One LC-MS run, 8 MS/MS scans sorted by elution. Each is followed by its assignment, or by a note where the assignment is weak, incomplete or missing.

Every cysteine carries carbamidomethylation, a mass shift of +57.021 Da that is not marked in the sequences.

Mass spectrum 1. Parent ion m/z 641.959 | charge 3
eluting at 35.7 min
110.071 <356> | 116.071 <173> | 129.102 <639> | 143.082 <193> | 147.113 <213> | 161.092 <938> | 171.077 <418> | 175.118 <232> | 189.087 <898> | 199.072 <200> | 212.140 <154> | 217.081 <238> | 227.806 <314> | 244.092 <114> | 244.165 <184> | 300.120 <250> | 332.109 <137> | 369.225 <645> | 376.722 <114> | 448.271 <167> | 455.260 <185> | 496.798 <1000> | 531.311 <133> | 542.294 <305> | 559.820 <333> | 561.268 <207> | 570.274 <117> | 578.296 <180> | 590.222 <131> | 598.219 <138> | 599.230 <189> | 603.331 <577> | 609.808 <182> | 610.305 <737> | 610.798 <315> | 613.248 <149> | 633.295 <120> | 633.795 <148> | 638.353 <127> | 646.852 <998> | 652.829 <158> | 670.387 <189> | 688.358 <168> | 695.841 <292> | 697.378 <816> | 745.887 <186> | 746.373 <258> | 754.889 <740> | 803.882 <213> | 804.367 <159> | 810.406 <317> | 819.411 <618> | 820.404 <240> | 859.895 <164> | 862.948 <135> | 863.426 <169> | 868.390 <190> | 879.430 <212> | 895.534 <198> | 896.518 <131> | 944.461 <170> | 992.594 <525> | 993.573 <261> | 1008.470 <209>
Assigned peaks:
496.798: y10^2
646.852: y14-H3PO4^2
161.092: a2
189.087: b2
697.378: y15-H3PO4^2
754.889: y16-H3PO4^2
129.102: y1-H2O
819.411: y17-H3PO4^2
603.331: y13-H3PO4^2
992.594: y10
171.077: b2-H2O
559.820: y12-H3PO4^2
542.294: y6
695.841: y14^2
300.120: b3-H2O
217.081: SE internal
803.882: y16^2
147.113: y1
199.072: SE-H2O internal
895.534: y9
868.390: y17^2
670.387: y7
455.260: y5
244.165: y2
448.271: y9^2
332.109: SED internal
531.311: y11-H3PO4^2
Best candidate: TSEDTSSGS[+79.9663]PPKKSPGGPK
P(correct): 0.98
Organism: Mus musculus

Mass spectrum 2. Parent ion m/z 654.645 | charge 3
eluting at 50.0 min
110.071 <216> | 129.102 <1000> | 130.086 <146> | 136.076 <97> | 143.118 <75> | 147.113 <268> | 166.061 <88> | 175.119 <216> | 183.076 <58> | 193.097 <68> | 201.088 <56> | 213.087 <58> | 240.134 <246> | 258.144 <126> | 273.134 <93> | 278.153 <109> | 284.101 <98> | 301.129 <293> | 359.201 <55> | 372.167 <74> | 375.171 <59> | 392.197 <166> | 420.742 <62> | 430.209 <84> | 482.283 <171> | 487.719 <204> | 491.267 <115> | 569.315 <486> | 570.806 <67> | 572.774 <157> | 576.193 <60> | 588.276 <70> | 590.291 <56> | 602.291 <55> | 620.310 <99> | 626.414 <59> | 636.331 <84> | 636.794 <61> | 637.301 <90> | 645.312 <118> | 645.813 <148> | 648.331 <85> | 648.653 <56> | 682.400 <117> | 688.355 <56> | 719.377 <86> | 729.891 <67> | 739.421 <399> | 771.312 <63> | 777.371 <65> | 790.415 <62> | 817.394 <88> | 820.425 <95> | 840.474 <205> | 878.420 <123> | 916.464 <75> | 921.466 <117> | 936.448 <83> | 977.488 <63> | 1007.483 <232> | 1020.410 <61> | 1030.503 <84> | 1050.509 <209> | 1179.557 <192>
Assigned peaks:
569.315: y5
739.421: y7
240.134: GLS-H2O internal
110.071: immonium H
175.119: y1
840.474: y8
482.283: y4
258.144: GLS internal
682.400: y6
491.267: y10-NH3^2
273.134: b5^2
771.312: b7-H2O
420.742: y8^2
1020.410: b10
183.076: b2-H2O
201.088: b2
Best candidate: EAEKSEDSSGTTGLSGLHR as its M+1 isotope
P(correct): 0.99
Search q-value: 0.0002 | Organism: Mus musculus

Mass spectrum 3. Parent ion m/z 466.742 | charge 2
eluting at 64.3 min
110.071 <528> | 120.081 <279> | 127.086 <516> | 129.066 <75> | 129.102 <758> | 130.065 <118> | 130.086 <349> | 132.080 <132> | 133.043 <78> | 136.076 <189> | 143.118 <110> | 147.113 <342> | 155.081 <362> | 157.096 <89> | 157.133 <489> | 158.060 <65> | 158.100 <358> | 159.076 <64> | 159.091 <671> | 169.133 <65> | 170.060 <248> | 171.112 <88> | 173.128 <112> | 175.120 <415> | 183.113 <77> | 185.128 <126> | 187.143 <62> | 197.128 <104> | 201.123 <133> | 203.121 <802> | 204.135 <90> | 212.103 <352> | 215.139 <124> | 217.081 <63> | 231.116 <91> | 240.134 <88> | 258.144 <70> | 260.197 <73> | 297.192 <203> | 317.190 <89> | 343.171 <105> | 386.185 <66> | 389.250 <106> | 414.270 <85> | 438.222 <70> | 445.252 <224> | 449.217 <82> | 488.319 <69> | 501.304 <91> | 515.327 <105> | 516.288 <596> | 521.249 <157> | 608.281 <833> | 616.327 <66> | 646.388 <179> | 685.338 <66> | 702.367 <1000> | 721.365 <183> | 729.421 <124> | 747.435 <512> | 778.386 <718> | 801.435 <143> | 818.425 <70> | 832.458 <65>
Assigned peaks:
702.367: y6
203.121: a2
159.091: immonium W
516.288: y5
175.120: y1
445.252: y4
801.435: y7
343.171: y6-NH3^2
231.116: b2
317.190: y3
386.185: WAQ internal
685.338: y6-NH3
Best candidate: MVWAQAAR
P(correct): 0.99
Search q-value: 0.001 | Peptide ends: one end was not made by the enzyme

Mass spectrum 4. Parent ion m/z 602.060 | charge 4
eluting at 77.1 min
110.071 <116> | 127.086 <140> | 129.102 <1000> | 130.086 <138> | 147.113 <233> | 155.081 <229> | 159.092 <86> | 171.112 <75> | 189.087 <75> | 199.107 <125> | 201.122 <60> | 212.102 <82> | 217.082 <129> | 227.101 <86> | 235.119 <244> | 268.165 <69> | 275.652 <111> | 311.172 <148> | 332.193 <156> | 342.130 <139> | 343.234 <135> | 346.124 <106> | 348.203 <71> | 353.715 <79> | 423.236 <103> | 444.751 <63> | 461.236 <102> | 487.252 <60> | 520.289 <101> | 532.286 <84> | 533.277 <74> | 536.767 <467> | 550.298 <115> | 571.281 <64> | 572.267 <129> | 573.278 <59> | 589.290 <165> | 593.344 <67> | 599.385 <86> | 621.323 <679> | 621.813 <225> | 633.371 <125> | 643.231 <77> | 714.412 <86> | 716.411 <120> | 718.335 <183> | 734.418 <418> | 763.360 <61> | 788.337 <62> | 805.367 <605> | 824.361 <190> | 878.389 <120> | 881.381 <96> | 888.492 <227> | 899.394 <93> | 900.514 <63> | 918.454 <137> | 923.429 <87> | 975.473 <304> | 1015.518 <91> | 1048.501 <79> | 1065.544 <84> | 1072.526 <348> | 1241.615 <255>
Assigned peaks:
129.102: y1-H2O
1241.615: y10
147.113: y1
342.130: PED internal
130.086: y1-NH3
343.234: y3
110.071: immonium H
346.124: SQ[+0.9840]E internal
1015.518: y8
159.092: immonium W
714.412: y6
599.385: y5
1065.544: b9
1048.501: b9-NH3
643.231: PEDWD internal
533.277: b9^2
348.203: PHL internal
Best candidate: IKPHLMSQ[+0.9840]EVPEDWDKQPVK
P(correct): 0.70

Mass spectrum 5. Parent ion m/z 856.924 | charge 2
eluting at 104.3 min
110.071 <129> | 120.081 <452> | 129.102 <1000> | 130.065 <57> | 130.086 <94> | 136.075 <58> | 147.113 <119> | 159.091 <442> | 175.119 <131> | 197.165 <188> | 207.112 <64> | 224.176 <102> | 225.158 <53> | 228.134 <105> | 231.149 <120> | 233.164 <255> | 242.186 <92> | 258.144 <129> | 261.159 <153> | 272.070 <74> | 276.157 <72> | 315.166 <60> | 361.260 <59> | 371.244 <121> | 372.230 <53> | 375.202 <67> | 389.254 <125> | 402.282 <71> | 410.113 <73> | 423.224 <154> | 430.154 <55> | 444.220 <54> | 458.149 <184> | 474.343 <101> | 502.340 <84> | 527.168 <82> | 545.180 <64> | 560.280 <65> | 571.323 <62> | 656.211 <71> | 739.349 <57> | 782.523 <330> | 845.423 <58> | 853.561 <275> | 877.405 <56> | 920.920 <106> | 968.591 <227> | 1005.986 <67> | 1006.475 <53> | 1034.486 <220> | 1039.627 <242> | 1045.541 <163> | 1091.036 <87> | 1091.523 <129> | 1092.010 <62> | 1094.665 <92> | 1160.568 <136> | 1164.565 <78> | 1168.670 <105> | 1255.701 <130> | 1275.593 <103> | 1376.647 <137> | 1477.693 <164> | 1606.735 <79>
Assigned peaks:
159.091: immonium W
782.523: y7
853.561: y8
1039.627: y10
968.591: y9
458.149: b3
175.119: y1
1255.701: y12
1168.670: y11
527.168: b4-H2O
272.070: b2
656.211: b5-H2O
402.282: y3
545.180: b4
430.154: a3
Best candidate: CQ[-17.0265]WSEADAPLAVVKR
P(correct): 0.75

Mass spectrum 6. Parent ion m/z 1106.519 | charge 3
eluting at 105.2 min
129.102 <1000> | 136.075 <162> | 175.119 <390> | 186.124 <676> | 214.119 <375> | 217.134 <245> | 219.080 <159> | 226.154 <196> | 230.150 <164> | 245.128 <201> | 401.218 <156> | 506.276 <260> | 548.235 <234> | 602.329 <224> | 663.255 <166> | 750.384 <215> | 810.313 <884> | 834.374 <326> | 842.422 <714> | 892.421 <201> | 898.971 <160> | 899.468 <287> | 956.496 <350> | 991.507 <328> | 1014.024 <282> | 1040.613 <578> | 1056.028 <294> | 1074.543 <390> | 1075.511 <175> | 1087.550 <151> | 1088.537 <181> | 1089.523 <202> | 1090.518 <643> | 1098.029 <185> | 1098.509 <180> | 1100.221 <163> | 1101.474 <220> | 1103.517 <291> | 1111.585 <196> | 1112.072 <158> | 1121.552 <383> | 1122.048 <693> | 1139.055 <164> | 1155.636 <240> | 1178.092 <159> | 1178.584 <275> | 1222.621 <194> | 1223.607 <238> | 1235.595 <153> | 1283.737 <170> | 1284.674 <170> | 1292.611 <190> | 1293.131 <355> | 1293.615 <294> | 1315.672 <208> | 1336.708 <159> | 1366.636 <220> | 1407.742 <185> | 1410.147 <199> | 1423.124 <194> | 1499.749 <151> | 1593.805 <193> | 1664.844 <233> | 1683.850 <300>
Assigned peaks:
842.422: y16^2
1122.048: y21^2 isotope
186.124: a2
1090.518: y10
175.119: y1
1121.552: y21^2
214.119: b2
1293.131: y24^2
991.507: y19^2
1683.850: y16
1056.028: y20^2
899.468: y17^2 isotope
1178.584: y22^2 isotope
506.276: y4
1366.636: y25^2
750.384: y14^2
1315.672: y12
245.128: y4-NH3^2
892.421: y8
1410.147: y26^2
898.971: y17^2
1178.092: y22^2
1235.595: y23^2
1499.749: y14
Best candidate: NVGNNSFN[+0.9840]DIMEANLPSPSPKPTPSSDMTVR
P(correct): 0.75
Also possible: NVGN[+0.9840]NSFNDIMEANLPSPSPKPTPSSDMTVR, probability 0.10; NVGNN[+0.9840]SFNDIMEANLPSPSPKPTPSSDMTVR, probability 0.05; NVGNNSFNDIMEANLPSPSPKPTPSSDMTVR as its M+1 isotope, probability 0.05
Organism: Mus musculus

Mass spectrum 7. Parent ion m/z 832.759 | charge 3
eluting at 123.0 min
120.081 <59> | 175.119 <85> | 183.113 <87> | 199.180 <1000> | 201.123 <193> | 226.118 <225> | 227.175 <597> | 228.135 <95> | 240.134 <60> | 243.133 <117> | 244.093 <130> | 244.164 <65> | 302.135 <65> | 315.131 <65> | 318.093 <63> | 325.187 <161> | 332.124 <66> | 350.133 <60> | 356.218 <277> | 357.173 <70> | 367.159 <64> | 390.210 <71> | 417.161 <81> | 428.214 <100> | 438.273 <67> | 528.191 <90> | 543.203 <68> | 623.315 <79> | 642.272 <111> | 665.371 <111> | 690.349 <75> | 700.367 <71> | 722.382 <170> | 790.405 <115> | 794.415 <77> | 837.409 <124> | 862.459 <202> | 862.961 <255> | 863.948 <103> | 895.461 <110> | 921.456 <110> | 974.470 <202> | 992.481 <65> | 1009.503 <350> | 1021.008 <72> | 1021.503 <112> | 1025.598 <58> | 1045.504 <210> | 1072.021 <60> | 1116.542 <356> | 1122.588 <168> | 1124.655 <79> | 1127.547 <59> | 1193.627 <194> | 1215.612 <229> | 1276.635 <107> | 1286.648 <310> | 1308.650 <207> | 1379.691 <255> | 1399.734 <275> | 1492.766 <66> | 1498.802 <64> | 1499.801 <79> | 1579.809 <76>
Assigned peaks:
199.180: a2
227.175: b2
1116.542: y10
1286.648: y12
356.218: b3
1399.734: y13
862.961: y16^2 isotope
1215.612: y11
226.118: PQ internal
1045.504: y9
974.470: y8
862.459: y16^2
722.382: y6
325.187: PQV internal
837.409: y7
243.133: LE internal
1021.503: b20-NH3^2
228.135: QV internal
175.119: y1
417.161: VSDD internal
1499.801: y14 isotope
623.315: y5
1021.008: y19^2
700.367: y13^2
438.273: PQVL internal
332.124: GEY-H2O internal
302.135: VSD internal
1498.802: y14
318.093: SDD internal
350.133: GEY internal
Best candidate: LLEVSDDPQVLAVAAHDVGEYVR as its M+1 isotope
P(correct): 0.80
Also possible: LLEVSDDPQ[+0.9840]VLAVAAHDVGEYVR, probability 0.10
Deamidation and a 13C precursor both add about 1 Da.
Organism: Mus musculus

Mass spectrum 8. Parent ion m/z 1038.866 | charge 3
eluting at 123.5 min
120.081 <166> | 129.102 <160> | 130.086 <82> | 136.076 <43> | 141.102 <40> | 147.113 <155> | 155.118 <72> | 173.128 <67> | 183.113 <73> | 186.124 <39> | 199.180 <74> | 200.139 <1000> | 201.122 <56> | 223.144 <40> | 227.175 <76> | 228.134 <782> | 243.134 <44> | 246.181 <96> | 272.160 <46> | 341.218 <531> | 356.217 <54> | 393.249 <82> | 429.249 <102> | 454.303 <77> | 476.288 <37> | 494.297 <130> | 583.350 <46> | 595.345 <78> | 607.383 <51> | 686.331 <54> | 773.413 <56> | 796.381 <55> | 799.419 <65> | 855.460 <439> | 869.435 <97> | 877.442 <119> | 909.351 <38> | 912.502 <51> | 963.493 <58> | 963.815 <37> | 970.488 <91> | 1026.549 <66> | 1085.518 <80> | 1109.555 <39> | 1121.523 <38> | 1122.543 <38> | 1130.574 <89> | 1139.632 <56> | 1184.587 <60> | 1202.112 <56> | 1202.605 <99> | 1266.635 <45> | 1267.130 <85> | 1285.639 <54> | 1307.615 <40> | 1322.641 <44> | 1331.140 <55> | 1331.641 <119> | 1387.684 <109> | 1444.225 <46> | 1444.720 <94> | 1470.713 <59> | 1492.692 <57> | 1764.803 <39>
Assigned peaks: no assignments
Best candidate: no peptide assigned

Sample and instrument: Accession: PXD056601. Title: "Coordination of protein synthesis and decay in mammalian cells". Species: Mus musculus. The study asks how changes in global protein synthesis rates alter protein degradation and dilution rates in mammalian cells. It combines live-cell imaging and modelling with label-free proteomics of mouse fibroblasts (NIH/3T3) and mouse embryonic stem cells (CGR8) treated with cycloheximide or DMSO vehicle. The digestion used trypsin. Instrument = Orbitrap Exploris 480; fragmentation = HCD.